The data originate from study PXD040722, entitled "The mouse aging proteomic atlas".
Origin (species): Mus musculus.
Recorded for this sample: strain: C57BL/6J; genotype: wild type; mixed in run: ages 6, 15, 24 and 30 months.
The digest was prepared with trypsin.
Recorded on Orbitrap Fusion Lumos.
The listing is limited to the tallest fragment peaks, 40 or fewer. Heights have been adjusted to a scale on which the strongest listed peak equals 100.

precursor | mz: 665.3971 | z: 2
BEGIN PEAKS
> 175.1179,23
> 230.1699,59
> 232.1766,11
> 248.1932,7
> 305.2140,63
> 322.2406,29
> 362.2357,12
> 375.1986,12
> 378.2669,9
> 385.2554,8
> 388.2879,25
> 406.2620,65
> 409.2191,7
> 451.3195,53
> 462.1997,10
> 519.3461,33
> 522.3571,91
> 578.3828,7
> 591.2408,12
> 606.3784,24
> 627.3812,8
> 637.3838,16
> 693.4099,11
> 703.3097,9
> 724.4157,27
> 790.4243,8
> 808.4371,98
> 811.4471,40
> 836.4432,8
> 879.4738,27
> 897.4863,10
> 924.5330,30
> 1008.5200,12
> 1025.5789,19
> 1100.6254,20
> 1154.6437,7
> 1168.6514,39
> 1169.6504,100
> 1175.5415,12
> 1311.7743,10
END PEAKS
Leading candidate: [TMTpro]-TLSSDAK[TMTpro] (99%)
Mods: a TMTpro tag on the N-terminus and a TMTpro tag on K7 | Calculated mass: 1328.7797 Da | Mass error: -0.0 ppm | Bond coverage: 6 of 6 | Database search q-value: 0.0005 | Protein match: RAC-gamma serine/threonine-protein kinase (Akt3, Q9WUA6) | Species: Mus musculus | Measured neutral mass: 1328.780 Da
Assignments:
305.21,whole tag
378.27,a1
406.26,b1
451.32,y1
519.35,b2
522.36,y2
578.38,a3
606.38,b3
637.38,y3
693.41,b4
724.42,y4
790.42,b5-H2O
808.44,b5
811.45,y5
879.47,b6
924.53,y6